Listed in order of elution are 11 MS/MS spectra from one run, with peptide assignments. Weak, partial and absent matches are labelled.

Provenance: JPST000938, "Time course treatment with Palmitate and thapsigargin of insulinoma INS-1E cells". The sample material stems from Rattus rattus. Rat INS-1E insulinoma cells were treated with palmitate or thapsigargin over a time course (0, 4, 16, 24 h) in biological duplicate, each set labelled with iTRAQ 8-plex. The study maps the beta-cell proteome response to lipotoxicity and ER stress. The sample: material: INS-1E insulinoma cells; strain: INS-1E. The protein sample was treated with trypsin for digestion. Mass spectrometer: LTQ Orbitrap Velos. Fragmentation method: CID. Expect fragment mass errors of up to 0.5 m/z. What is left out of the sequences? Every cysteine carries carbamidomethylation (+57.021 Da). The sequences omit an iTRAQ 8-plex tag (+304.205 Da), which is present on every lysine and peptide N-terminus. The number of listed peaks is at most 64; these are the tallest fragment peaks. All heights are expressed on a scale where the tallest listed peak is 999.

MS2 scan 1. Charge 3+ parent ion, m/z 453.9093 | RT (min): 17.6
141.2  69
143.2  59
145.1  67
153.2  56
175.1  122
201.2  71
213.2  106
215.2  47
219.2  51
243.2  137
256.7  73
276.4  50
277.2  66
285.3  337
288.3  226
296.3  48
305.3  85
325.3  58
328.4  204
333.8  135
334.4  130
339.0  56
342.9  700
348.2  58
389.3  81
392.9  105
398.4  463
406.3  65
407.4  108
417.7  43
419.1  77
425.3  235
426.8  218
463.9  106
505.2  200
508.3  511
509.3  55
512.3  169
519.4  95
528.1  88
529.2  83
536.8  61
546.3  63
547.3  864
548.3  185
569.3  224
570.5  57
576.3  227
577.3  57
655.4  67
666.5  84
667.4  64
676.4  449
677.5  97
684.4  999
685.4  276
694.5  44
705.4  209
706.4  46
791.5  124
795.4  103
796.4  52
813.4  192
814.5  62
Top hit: ELEN(+0.98)GSHIR, probability 99%
Precursor neutral mass: 1358.706 Da
Order not fixed by the main ion series: none
Assignments:
141.2  69 ?
143.2  59 ?
145.1  67 ?
153.2  56 ?
175.1  122 y(1)
201.2  71 ?
213.2  106 y(3)++
215.2  47 ?
219.2  51 ?
243.2  137 ?
256.7  73 y(4)++
276.4  50 ?
277.2  66 ?
285.3  337 y(5)++
288.3  226 y(2)
296.3  48 ?
305.3  85 ?
325.3  58 ?
328.4  204 ?
333.8  135 y(6)-H2O++
334.4  130 ?
339.0  56 ?
342.9  700 y(6)++
348.2  58 ?
389.3  81 ?
392.9  105 ?
398.4  463 y(7)-H2O++
406.3  65 a(1)
407.4  108 y(7)++
417.7  43 ?
419.1  77 ?
425.3  235 y(3)
426.8  218 ?
463.9  106 y(8)++
505.2  200 ?
508.3  511 ?
509.3  55 ?
512.3  169 y(4)
519.4  95 a(2)
528.1  88 ?
529.2  83 ?
536.8  61 b(7)++
546.3  63 ?
547.3  864 b(2)
548.3  185 b(2) M+1
569.3  224 y(5)
570.5  57 y(5) M+1
576.3  227 ?
577.3  57 ?
655.4  67 ?
666.5  84 ?
667.4  64 ?
676.4  449 b(3)
677.5  97 b(3) M+1
684.4  999 y(6)
685.4  276 y(6) M+1
694.5  44 ?
705.4  209 ?
706.4  46 ?
791.5  124 b(4)
795.4  103 y(7)-H2O
796.4  52 ?
813.4  192 y(7)
814.5  62 y(7) M+1

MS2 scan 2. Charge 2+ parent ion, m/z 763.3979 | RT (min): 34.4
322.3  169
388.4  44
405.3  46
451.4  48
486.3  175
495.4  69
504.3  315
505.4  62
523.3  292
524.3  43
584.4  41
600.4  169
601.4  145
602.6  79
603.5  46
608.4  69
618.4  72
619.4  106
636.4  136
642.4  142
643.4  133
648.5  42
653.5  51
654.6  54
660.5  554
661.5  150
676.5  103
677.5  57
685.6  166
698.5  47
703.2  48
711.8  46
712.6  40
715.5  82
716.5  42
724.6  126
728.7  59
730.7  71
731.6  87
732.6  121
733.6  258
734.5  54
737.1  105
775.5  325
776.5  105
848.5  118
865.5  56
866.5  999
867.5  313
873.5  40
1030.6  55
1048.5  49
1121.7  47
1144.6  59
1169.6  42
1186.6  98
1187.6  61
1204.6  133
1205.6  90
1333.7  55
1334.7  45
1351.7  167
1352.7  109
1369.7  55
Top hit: W(+31.99)IDDVRTER, probability 90%
Precursor neutral mass: 1524.781 Da
Order not fixed by the main ion series: V5-R6, T7-E8
Assignments:
322.3  169 ?
388.4  44 ?
405.3  46 y(3)
451.4  48 ?
486.3  175 ?
495.4  69 a(1)
504.3  315 ?
505.4  62 ?
523.3  292 b(1)
524.3  43 b(1) M+1
584.4  41 ?
600.4  169 ?
601.4  145 ?
602.6  79 ?
603.5  46 ?
608.4  69 a(2)
618.4  72 b(2)-H2O
619.4  106 b(2)-NH3
636.4  136 b(2)
642.4  142 y(5)-H2O
643.4  133 ?
648.5  42 ?
653.5  51 ?
654.6  54 ?
660.5  554 y(5)
661.5  150 y(5) M+1
676.5  103 b(8)++
677.5  57 ?
685.6  166 ?
698.5  47 ?
703.2  48 ?
711.8  46 ?
712.6  40 ?
715.5  82 ?
716.5  42 ?
724.6  126 ?
728.7  59 ?
730.7  71 ?
731.6  87 ?
732.6  121 ?
733.6  258 ?
734.5  54 ?
737.1  105 ?
775.5  325 y(6)
776.5  105 y(6) M+1
848.5  118 b(4)-H2O
865.5  56 ?
866.5  999 b(4)
867.5  313 b(4) M+1
873.5  40 y(7)-NH3
1030.6  55 ?
1048.5  49 ?
1121.7  47 b(6)
1144.6  59 ?
1169.6  42 ?
1186.6  98 ?
1187.6  61 ?
1204.6  133 b(7)-H2O
1205.6  90 b(7)-H2O M+1
1333.7  55 b(8)-H2O
1334.7  45 ?
1351.7  167 b(8)
1352.7  109 b(8) M+1
1369.7  55 ?

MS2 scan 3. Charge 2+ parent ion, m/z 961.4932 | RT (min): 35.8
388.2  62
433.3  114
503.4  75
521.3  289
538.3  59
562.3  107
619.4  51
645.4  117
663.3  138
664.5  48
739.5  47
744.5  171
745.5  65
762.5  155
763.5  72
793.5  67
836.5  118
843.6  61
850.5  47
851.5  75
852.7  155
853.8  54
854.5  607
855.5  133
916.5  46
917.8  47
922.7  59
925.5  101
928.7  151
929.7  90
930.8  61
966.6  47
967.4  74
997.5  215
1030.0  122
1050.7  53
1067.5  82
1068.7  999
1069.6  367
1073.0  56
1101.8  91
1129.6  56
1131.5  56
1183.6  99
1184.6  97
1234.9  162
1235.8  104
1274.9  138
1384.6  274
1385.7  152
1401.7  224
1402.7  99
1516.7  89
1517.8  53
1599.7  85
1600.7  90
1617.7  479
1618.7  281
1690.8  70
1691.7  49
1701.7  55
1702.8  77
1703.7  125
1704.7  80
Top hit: TDW(+31.99)DAGFKEGR, probability 90%
Precursor neutral mass: 1920.972 Da
Order not fixed by the main ion series: G6-F7, K8-E9, G10-R11
Assignments:
388.2  62 ?
433.3  114 ?
503.4  75 b(2)-H2O
521.3  289 b(2)
538.3  59 ?
562.3  107 ?
619.4  51 ?
645.4  117 ?
663.3  138 ?
664.5  48 ?
739.5  47 b(3)
744.5  171 ?
745.5  65 ?
762.5  155 ?
763.5  72 ?
793.5  67 y(4)
836.5  118 b(4)-H2O
843.6  61 ?
850.5  47 ?
851.5  75 ?
852.7  155 ?
853.8  54 ?
854.5  607 b(4)
855.5  133 b(4) M+1
916.5  46 ?
917.8  47 ?
922.7  59 y(5)-H2O
925.5  101 b(5)
928.7  151 ?
929.7  90 ?
930.8  61 ?
966.6  47 ?
967.4  74 ?
997.5  215 y(6)
1030.0  122 ?
1050.7  53 y(7)-H2O
1067.5  82 ?
1068.7  999 y(7)
1069.6  367 y(7) M+1
1073.0  56 ?
1101.8  91 ?
1129.6  56 b(7)
1131.5  56 ?
1183.6  99 y(8)
1184.6  97 ?
1234.9  162 ?
1235.8  104 ?
1274.9  138 ?
1384.6  274 y(9)-NH3
1385.7  152 y(9)-NH3 M+1
1401.7  224 y(9)
1402.7  99 y(9) M+1
1516.7  89 y(10)
1517.8  53 y(10) M+1
1599.7  85 ?
1600.7  90 ?
1617.7  479 ?
1618.7  281 ?
1690.8  70 b(9)
1691.7  49 b(9) M+1
1701.7  55 ?
1702.8  77 ?
1703.7  125 ?
1704.7  80 ?

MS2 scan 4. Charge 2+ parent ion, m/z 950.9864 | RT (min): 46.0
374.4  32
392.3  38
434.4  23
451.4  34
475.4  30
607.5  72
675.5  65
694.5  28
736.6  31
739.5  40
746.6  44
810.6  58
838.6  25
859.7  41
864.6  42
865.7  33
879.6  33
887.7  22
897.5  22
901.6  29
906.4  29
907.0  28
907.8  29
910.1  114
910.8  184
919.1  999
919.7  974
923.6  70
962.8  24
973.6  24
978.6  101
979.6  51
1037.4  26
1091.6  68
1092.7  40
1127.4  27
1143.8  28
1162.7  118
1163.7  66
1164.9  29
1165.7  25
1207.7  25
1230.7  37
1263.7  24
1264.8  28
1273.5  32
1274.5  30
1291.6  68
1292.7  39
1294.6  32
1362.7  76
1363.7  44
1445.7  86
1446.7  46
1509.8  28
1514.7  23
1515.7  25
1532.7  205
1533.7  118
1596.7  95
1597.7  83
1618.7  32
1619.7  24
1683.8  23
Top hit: SM(+15.99)AEALNQEFLATR, probability 90%
Precursor neutral mass: 1899.958 Da
Order not fixed by the main ion series: F10-R14
Assignments:
374.4  32 ?
392.3  38 b(1)
434.4  23 ?
451.4  34 ?
475.4  30 ?
607.5  72 y(5)
675.5  65 ?
694.5  28 ?
736.6  31 y(6)
739.5  40 b(4)
746.6  44 ?
810.6  58 b(5)
838.6  25 ?
859.7  41 ?
864.6  42 y(7)
865.7  33 ?
879.6  33 ?
887.7  22 ?
897.5  22 ?
901.6  29 ?
906.4  29 ?
907.0  28 ?
907.8  29 ?
910.1  114 ?
910.8  184 ?
919.1  999 ?
919.7  974 ?
923.6  70 b(6)
962.8  24 ?
973.6  24 ?
978.6  101 y(8)
979.6  51 y(8) M+1
1037.4  26 ?
1091.6  68 y(9)
1092.7  40 y(9) M+1
1127.4  27 ?
1143.8  28 ?
1162.7  118 y(10)
1163.7  66 y(10) M+1
1164.9  29 ?
1165.7  25 ?
1207.7  25 ?
1230.7  37 ?
1263.7  24 ?
1264.8  28 ?
1273.5  32 ?
1274.5  30 ?
1291.6  68 y(11)
1292.7  39 y(11) M+1
1294.6  32 b(9)
1362.7  76 y(12)
1363.7  44 y(12) M+1
1445.7  86 ?
1446.7  46 ?
1509.8  28 y(13)
1514.7  23 ?
1515.7  25 ?
1532.7  205 ?
1533.7  118 ?
1596.7  95 ?
1597.7  83 ?
1618.7  32 ?
1619.7  24 ?
1683.8  23 ?

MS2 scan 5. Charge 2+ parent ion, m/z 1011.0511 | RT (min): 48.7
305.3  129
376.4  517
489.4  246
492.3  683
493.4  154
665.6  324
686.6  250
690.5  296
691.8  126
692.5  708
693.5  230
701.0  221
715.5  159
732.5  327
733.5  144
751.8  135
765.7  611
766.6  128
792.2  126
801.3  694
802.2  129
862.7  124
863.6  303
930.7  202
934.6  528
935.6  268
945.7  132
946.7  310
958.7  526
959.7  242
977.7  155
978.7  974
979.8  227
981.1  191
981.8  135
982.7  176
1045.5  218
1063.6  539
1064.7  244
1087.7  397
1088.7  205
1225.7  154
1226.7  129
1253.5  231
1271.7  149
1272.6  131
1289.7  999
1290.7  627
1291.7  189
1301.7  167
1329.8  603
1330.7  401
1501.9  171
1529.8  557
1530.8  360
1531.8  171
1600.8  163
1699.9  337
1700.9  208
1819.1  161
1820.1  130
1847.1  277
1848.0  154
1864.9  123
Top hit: ALSRPEELEAEAVFR, probability 99%
Precursor neutral mass: 2020.088 Da
Order not fixed by the main ion series: S3-R4, P5-E6, L8-E9
Assignments:
305.3  129 y(2)-NH3
376.4  517 b(1)
489.4  246 b(2)
492.3  683 y(4)
493.4  154 y(4) M+1
665.6  324 b(9)++
686.6  250 ?
690.5  296 ?
691.8  126 ?
692.5  708 y(6)
693.5  230 y(6) M+1
701.0  221 b(10)++
715.5  159 b(4)-NH3
732.5  327 b(4)
733.5  144 b(4) M+1
751.8  135 ?
765.7  611 b(11)++
766.6  128 ?
792.2  126 ?
801.3  694 b(12)++
802.2  129 ?
862.7  124 ?
863.6  303 ?
930.7  202 a(6)
934.6  528 y(8)
935.6  268 y(8) M+1
945.7  132 ?
946.7  310 ?
958.7  526 b(6)
959.7  242 b(6) M+1
977.7  155 ?
978.7  974 ?
979.8  227 ?
981.1  191 ?
981.8  135 ?
982.7  176 ?
1045.5  218 y(9)-H2O
1063.6  539 y(9)
1064.7  244 y(9) M+1
1087.7  397 b(7)
1088.7  205 b(7) M+1
1225.7  154 ?
1226.7  129 ?
1253.5  231 ?
1271.7  149 y(11)-H2O
1272.6  131 y(11)-H2O M+1
1289.7  999 y(11)
1290.7  627 y(11) M+1
1291.7  189 ?
1301.7  167 ?
1329.8  603 b(9)
1330.7  401 b(9) M+1
1501.9  171 a(11)
1529.8  557 b(11)
1530.8  360 b(11) M+1
1531.8  171 ?
1600.8  163 b(12)
1699.9  337 b(13)
1700.9  208 b(13) M+1
1819.1  161 a(14)
1820.1  130 ?
1847.1  277 b(14)
1848.0  154 b(14) M+1
1864.9  123 ?

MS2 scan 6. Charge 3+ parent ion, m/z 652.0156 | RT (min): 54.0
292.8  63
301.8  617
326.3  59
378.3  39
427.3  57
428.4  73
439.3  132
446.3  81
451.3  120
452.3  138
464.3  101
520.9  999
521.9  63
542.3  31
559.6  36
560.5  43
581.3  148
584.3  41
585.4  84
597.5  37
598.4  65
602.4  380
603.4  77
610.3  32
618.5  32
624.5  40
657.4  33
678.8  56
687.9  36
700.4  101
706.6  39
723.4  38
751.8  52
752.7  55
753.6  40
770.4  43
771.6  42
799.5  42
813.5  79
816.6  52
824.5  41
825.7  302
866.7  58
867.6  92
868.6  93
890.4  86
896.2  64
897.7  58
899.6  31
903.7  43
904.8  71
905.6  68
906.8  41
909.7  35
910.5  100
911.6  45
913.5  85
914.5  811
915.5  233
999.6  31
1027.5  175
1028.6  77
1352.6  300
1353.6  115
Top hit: FEW(+31.99)DLPLDGTLRR, probability 90%
Precursor neutral mass: 1953.025 Da
Order not fixed by the main ion series: P6-D8, G9-R12
Assignments:
292.8  63 ?
301.8  617 y(5)++
326.3  59 ?
378.3  39 ?
427.3  57 y(3)-NH3
428.4  73 ?
439.3  132 ?
446.3  81 ?
451.3  120 ?
452.3  138 b(1)
464.3  101 y(8)++
520.9  999 y(9)++
521.9  63 ?
542.3  31 ?
559.6  36 ?
560.5  43 ?
581.3  148 b(2)
584.3  41 ?
585.4  84 y(5)-NH3
597.5  37 ?
598.4  65 ?
602.4  380 y(5)
603.4  77 y(5) M+1
610.3  32 b(7)-H2O++
618.5  32 ?
624.5  40 ?
657.4  33 ?
678.8  56 ?
687.9  36 ?
700.4  101 y(6)-NH3
706.6  39 ?
723.4  38 ?
751.8  52 ?
752.7  55 ?
753.6  40 ?
770.4  43 ?
771.6  42 ?
799.5  42 b(3)
813.5  79 y(7)-NH3
816.6  52 ?
824.5  41 ?
825.7  302 ?
866.7  58 ?
867.6  92 ?
868.6  93 ?
890.4  86 b(12)++
896.2  64 ?
897.7  58 ?
899.6  31 ?
903.7  43 ?
904.8  71 ?
905.6  68 ?
906.8  41 ?
909.7  35 ?
910.5  100 y(8)-NH3
911.6  45 y(8)-NH3 M+1
913.5  85 ?
914.5  811 b(4)
915.5  233 b(4) M+1
999.6  31 ?
1027.5  175 b(5)
1028.6  77 b(5) M+1
1352.6  300 b(8)
1353.6  115 b(8) M+1

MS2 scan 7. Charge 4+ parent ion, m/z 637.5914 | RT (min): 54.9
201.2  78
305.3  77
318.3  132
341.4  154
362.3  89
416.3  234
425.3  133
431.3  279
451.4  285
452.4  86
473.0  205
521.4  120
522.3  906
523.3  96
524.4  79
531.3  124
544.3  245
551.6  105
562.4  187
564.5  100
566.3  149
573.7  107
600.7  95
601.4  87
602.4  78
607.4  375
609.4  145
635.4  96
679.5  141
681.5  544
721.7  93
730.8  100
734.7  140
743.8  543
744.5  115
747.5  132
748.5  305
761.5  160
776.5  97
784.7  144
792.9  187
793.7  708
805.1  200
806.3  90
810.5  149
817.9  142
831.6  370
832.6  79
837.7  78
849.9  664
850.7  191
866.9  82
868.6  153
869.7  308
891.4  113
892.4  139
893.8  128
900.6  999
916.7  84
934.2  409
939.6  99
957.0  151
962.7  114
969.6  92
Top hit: GCILTLVERM(+15.99)DEEFT(-18.01)K, probability 90%
Precursor neutral mass: 2546.336 Da
Order not fixed by the main ion series: R9-M10, F14-T15
Assignments:
201.2  78 ?
305.3  77 ?
318.3  132 ?
341.4  154 y(3)++
362.3  89 b(1)
416.3  234 ?
425.3  133 ?
431.3  279 ?
451.4  285 y(1)
452.4  86 y(1) M+1
473.0  205 ?
521.4  120 ?
522.3  906 b(2)
523.3  96 b(2) M+1
524.4  79 ?
531.3  124 ?
544.3  245 ?
551.6  105 ?
562.4  187 ?
564.5  100 ?
566.3  149 ?
573.7  107 ?
600.7  95 ?
601.4  87 ?
602.4  78 ?
607.4  375 a(3)
609.4  145 ?
635.4  96 b(3)
679.5  141 y(8)++
681.5  544 y(3)
721.7  93 ?
730.8  100 ?
734.7  140 ?
743.8  543 y(9)++
744.5  115 ?
747.5  132 b(10)++
748.5  305 b(4)
761.5  160 ?
776.5  97 ?
784.7  144 ?
792.9  187 ?
793.7  708 y(10)++
805.1  200 b(11)++
806.3  90 ?
810.5  149 y(4)
817.9  142 ?
831.6  370 b(5)-H2O
832.6  79 b(5)-H2O M+1
837.7  78 ?
849.9  664 y(11)++
850.7  191 ?
866.9  82 ?
868.6  153 ?
869.7  308 b(12)++
891.4  113 ?
892.4  139 ?
893.8  128 ?
900.6  999 y(12)++
916.7  84 ?
934.2  409 b(13)++
939.6  99 y(5)
957.0  151 y(13)++
962.7  114 b(6)
969.6  92 ?

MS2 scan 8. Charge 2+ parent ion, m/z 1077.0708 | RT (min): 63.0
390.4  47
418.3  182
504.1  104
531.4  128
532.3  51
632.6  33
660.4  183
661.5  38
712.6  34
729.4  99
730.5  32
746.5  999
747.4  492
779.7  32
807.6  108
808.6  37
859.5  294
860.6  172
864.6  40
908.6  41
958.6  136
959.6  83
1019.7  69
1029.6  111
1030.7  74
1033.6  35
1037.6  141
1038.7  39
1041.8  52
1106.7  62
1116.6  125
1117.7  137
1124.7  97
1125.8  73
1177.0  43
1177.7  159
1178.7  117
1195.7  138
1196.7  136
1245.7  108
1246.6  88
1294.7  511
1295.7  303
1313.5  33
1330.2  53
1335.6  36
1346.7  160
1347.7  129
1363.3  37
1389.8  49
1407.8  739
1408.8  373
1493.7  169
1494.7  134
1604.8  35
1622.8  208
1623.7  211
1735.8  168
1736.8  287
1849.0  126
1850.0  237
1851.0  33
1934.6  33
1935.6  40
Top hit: LIEFTESAVIPQW(+31.99)QR, probability 90%
Precursor neutral mass: 2152.127 Da
Order not fixed by the main ion series: P11-W13, Q14-R15
Assignments:
390.4  47 a(1)
418.3  182 b(1)
504.1  104 ?
531.4  128 b(2)
532.3  51 b(2) M+1
632.6  33 a(3)
660.4  183 b(3)
661.5  38 b(3) M+1
712.6  34 ?
729.4  99 y(5)-NH3
730.5  32 y(5)-NH3 M+1
746.5  999 y(5)
747.4  492 y(5) M+1
779.7  32 ?
807.6  108 b(4)
808.6  37 b(4) M+1
859.5  294 y(6)
860.6  172 y(6) M+1
864.6  40 ?
908.6  41 b(5)
958.6  136 y(7)
959.6  83 y(7) M+1
1019.7  69 b(6)-H2O
1029.6  111 y(8)
1030.7  74 y(8) M+1
1033.6  35 ?
1037.6  141 b(6)
1038.7  39 b(6) M+1
1041.8  52 ?
1106.7  62 b(7)-H2O
1116.6  125 y(9)
1117.7  137 ?
1124.7  97 b(7)
1125.8  73 b(7) M+1
1177.0  43 ?
1177.7  159 b(8)-H2O
1178.7  117 b(8)-H2O M+1
1195.7  138 b(8)
1196.7  136 ?
1245.7  108 y(10)
1246.6  88 y(10) M+1
1294.7  511 b(9)
1295.7  303 b(9) M+1
1313.5  33 ?
1330.2  53 ?
1335.6  36 ?
1346.7  160 y(11)
1347.7  129 y(11) M+1
1363.3  37 ?
1389.8  49 b(10)-H2O
1407.8  739 b(10)
1408.8  373 b(10) M+1
1493.7  169 y(12)
1494.7  134 y(12) M+1
1604.8  35 y(13)-H2O
1622.8  208 y(13)
1623.7  211 y(13) M+1
1735.8  168 y(14)
1736.8  287 ?
1849.0  126 ?
1850.0  237 ?
1851.0  33 b(13)
1934.6  33 ?
1935.6  40 ?

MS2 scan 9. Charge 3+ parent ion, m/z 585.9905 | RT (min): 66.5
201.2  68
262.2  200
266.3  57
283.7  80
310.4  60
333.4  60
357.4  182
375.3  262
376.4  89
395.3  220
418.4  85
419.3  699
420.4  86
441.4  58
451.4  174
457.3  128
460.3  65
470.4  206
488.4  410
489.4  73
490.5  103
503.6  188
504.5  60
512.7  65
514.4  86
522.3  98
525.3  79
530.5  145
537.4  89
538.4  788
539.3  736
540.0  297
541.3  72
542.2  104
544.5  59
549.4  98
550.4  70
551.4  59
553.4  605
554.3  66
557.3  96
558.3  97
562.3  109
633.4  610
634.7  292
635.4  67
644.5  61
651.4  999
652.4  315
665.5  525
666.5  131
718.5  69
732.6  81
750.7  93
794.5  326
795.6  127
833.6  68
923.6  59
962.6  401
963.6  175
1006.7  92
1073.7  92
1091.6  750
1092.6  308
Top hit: NFVEET(-18.01)VYLLSR, probability 85%
Precursor neutral mass: 1754.950 Da
Order not fixed by the main ion series: S11-R12
Assignments:
201.2  68 ?
262.2  200 y(2)
266.3  57 ?
283.7  80 b(2)++
310.4  60 ?
333.4  60 ?
357.4  182 y(3)-H2O
375.3  262 y(3)
376.4  89 y(3) M+1
395.3  220 ?
418.4  85 ?
419.3  699 b(1)
420.4  86 b(1) M+1
441.4  58 ?
451.4  174 ?
457.3  128 ?
460.3  65 ?
470.4  206 y(4)-H2O
488.4  410 y(4)
489.4  73 y(4) M+1
490.5  103 ?
503.6  188 ?
504.5  60 ?
512.7  65 ?
514.4  86 ?
522.3  98 ?
525.3  79 ?
530.5  145 ?
537.4  89 y(9)-H2O++
538.4  788 a(2)
539.3  736 ?
540.0  297 ?
541.3  72 ?
542.2  104 ?
544.5  59 b(7)-H2O++
549.4  98 b(2)-NH3
550.4  70 ?
551.4  59 ?
553.4  605 b(7)++
554.3  66 ?
557.3  96 ?
558.3  97 ?
562.3  109 ?
633.4  610 y(5)-H2O
634.7  292 ?
635.4  67 ?
644.5  61 ?
651.4  999 y(5)
652.4  315 y(5) M+1
665.5  525 b(3)
666.5  131 b(3) M+1
718.5  69 ?
732.6  81 ?
750.7  93 ?
794.5  326 b(4)
795.6  127 b(4) M+1
833.6  68 y(7)
923.6  59 b(5)
962.6  401 y(8)
963.6  175 y(8) M+1
1006.7  92 b(6)
1073.7  92 y(9)-H2O
1091.6  750 y(9)
1092.6  308 y(9) M+1

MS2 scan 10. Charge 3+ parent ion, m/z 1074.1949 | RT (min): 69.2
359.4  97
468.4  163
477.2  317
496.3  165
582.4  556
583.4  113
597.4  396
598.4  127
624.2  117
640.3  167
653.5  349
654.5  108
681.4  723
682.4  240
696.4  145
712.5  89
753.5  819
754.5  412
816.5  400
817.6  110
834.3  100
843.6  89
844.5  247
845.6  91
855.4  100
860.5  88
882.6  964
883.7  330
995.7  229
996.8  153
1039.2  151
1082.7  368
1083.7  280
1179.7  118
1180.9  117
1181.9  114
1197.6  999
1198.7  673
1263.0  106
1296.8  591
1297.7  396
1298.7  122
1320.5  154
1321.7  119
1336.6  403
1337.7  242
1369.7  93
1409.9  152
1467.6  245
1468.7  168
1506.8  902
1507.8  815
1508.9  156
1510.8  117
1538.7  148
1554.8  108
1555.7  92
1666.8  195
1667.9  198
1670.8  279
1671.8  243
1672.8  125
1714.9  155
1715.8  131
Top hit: YNVYP(+15.99)TYDFACPIVDSIEGVTHALR, probability 65%
Precursor neutral mass: 3219.563 Da
Assignments:
359.4  97 y(3)
468.4  163 b(1)
477.2  317 ?
496.3  165 y(4)
582.4  556 b(2)
583.4  113 b(2) M+1
597.4  396 y(5)
598.4  127 y(5) M+1
624.2  117 ?
640.3  167 ?
653.5  349 a(3)
654.5  108 ?
681.4  723 b(3)
682.4  240 b(3) M+1
696.4  145 y(6)
712.5  89 ?
753.5  819 y(7)
754.5  412 y(7) M+1
816.5  400 a(4)
817.6  110 ?
834.3  100 y(15)++
843.6  89 ?
844.5  247 b(4)
845.6  91 b(4) M+1
855.4  100 ?
860.5  88 y(16)-H2O++
882.6  964 y(8)
883.7  330 y(8) M+1
995.7  229 y(9)
996.8  153 y(9) M+1
1039.2  151 ?
1082.7  368 y(10)
1083.7  280 y(10) M+1
1179.7  118 y(11)-H2O
1180.9  117 ?
1181.9  114 ?
1197.6  999 y(11)
1198.7  673 y(11) M+1
1263.0  106 b(19)++
1296.8  591 y(12)
1297.7  396 y(12) M+1
1298.7  122 ?
1320.5  154 y(23)++
1321.7  119 ?
1336.6  403 b(8)
1337.7  242 b(8) M+1
1369.7  93 ?
1409.9  152 y(13)
1467.6  245 b(23)++
1468.7  168 ?
1506.8  902 y(14)
1507.8  815 y(14) M+1
1508.9  156 ?
1510.8  117 ?
1538.7  148 ?
1554.8  108 b(10)
1555.7  92 b(10) M+1
1666.8  195 y(15)
1667.9  198 y(15) M+1
1670.8  279 ?
1671.8  243 ?
1672.8  125 ?
1714.9  155 b(11)
1715.8  131 b(11) M+1

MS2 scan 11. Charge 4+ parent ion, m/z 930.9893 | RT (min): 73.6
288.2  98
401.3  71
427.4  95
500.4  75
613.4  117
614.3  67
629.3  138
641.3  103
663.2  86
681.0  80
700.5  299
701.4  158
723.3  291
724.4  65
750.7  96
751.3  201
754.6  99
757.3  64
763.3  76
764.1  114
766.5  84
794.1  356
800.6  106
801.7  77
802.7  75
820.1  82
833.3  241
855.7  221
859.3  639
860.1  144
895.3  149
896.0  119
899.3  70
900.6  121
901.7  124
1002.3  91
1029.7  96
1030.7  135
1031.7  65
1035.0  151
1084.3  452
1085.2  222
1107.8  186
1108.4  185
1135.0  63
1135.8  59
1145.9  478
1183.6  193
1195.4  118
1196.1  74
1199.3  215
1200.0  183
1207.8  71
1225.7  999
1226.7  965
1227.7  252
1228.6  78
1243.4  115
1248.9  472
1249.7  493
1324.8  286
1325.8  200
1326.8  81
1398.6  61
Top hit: unidentified
Precursor neutral mass: 3719.928 Da